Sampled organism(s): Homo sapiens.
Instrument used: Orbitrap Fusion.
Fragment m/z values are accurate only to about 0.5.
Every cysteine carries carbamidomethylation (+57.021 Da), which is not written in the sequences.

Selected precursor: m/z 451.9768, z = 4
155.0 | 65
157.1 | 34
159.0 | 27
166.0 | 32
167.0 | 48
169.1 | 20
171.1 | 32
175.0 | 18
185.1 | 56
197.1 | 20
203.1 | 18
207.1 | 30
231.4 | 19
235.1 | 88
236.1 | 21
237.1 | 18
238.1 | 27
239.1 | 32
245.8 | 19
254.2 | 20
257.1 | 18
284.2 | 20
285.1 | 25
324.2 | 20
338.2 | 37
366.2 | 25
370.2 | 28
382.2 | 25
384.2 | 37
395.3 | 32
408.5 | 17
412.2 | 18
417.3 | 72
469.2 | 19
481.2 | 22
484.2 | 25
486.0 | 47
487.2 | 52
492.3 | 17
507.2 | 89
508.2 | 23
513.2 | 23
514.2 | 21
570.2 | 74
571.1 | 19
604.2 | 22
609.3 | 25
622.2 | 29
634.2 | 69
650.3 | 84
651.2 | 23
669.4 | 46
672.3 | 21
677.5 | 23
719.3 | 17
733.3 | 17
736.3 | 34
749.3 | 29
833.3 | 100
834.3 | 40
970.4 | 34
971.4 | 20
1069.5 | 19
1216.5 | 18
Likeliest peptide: VPSAPHFVHPNDHANR[Label:13C(6)15N(4)]
Match confidence: 0.99
Chemical formula: C73[13C]6H115N23[15N]4O22 | Explained intensity: 46% | Bond coverage: 10 of 15 | From protein: Guanine nucleotide-binding protein-like 3-like protein (GNL3L, Q9NVN8) | Protein positions: 40-55 | Organism: Homo sapiens | Order not fixed by the main ion series: V1-P2, A4-P5, F7-V8, P10-N11, A14-N15
Interpreted peaks: y1 at 185.1, y3 at 370.2, y4 at 507.2, y4^2 at 254.2, y5 at 622.2, y7 at 833.3, y7^2 at 417.3, y8 at 970.4, y8^2 at 486.0, y8^3 at 324.2, y10 at 1216.5, y11^2 at 677.5, b2 at 197.1, b3 at 284.2, b9^2 at 487.2, b11^3 at 395.3, b12^2 at 650.3, y1-18 at 167.0, y5-18 at 604.2, a2 at 169.1, y6 or b7 at 736.3, y9 or b10 at 1069.5, y4 13C at 508.2, y7 13C at 834.3, y8 13C at 971.4